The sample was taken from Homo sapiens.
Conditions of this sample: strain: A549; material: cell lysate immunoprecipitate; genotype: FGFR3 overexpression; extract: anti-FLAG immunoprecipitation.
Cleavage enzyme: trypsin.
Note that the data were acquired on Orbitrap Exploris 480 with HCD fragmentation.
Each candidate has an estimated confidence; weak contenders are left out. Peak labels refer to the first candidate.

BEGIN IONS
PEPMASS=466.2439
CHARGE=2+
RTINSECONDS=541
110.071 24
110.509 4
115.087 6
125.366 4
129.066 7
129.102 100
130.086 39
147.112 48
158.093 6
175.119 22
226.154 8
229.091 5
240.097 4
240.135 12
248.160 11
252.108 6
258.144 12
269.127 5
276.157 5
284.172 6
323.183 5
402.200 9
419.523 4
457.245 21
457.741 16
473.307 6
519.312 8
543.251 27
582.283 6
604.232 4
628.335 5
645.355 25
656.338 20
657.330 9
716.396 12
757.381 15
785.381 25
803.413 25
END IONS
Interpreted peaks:
147.112  y1 +K
276.157  y2 +E
543.251  b4
656.338  b5 +L
785.381  b6 +E
129.102  y1-18
130.086  y1-17
258.144  y2-18
628.335  y5-18
269.127  b2-17
757.381  a6
457.245  precursor-18^2
457.741  precursor-17^2
Possible peptides: {"ERQELEK": "60%"}
Measured neutral mass: 930.473 Da